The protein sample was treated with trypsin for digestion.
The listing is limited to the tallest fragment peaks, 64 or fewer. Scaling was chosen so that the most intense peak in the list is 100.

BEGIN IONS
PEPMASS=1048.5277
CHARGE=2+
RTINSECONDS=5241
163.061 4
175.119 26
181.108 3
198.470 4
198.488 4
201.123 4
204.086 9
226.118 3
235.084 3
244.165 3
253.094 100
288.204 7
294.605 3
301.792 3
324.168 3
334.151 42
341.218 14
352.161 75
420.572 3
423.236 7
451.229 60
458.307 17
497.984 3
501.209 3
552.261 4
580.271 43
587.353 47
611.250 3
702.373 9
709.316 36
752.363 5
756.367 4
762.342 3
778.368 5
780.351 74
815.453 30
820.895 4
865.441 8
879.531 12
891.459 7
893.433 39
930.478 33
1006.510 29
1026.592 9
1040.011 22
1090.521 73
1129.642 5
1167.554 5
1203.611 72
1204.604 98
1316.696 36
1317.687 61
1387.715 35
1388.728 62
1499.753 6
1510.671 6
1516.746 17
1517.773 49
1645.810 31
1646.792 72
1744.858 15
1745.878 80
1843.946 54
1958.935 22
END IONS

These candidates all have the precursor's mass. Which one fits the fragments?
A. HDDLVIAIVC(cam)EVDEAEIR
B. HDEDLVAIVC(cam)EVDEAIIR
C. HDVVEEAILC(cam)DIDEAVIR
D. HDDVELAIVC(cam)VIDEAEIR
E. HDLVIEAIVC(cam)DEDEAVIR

Best fit: C
Ion types: b and y; matched: 7 for A, 12 for B, 24 for C, 11 for D and 8 for E.

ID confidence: 90%
Fragment assignments: 175.119 [y1] | 235.084 [b2-H2O] | 253.094 [b2] | 288.204 [y2] | 324.168 [a3] | 334.151 [b3-H2O] | 352.161 [b3] | 423.236 [a4] | 451.229 [b4] | 458.307 [y4] | 580.271 [b5] | 587.353 [y5] | 702.373 [y6] | 709.316 [b6] | 762.342 [b7-H2O] | 780.351 [b7] | 815.453 [y7] | 865.441 [a8] | 893.433 [b8] | 930.478 [y8] | 1006.510 [b9] | 1040.011 [precursor-NH3²⁺] | 1090.521 [y9] | 1203.611 [y10] | 1204.604 [y10 iso1] | 1316.696 [y11] | 1387.715 [y12] | 1499.753 [y13-NH3] | 1516.746 [y13] | 1645.810 [y14] | 1744.858 [y15] | 1843.946 [y16] | 1958.935 [y17]